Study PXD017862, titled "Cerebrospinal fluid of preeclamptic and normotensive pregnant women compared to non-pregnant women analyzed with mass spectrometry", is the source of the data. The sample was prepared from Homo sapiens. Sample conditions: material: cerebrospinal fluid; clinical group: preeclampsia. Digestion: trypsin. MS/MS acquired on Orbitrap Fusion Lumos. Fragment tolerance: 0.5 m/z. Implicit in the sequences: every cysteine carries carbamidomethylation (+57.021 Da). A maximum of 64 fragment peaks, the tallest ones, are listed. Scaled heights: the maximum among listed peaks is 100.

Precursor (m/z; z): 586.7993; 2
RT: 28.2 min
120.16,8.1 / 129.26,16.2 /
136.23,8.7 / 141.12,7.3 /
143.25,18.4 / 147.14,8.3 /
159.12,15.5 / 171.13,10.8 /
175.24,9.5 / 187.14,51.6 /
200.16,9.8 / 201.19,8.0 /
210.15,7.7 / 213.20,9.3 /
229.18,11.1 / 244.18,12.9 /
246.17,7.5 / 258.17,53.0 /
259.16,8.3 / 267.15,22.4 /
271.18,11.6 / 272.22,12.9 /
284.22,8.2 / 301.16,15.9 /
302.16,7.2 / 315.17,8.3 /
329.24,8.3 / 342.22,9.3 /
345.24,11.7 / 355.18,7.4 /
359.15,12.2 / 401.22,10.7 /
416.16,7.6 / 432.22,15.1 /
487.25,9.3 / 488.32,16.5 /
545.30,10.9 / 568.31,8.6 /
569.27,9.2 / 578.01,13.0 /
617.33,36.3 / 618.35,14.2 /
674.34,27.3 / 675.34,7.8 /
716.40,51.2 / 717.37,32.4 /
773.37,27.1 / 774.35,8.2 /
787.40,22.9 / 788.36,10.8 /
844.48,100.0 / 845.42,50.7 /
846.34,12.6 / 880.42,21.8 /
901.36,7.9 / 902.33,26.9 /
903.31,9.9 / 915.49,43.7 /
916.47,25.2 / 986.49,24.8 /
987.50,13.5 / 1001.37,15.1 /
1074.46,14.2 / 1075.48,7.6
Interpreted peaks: 175.24 (y1 +R), 272.22 (y2 +P), 329.24 (y3 +G), 915.49 (y10), 986.49 (y11 +A), 258.17 (b2 +WA), 345.24 (b3 +S), 773.37 (b8), 844.48 (b9 +A), 901.36 (b10 +G), 617.33 (a6), 674.34 (a7), 578.01 (precursor-H2O++), 774.35 (b8 13C), 845.42 (b9 13C), 916.47 (y10 13C), 987.50 (y11 13C)
Possible sequences:
1) WASGSRGAAGPR	high
Modifications: none
Chemical formula: C49H77N19O15
Monoisotopic mass: 1171.5847 Da
Precursor error: -0.5 ppm
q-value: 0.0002
Protein match: Thrombospondin type-1 domain-containing protein 7A (THSD7A, Q9UPZ6)
Taxon: Homo sapiens
Neutral mass: 1171.584 Da
Order not shown by the fragments: G4-A8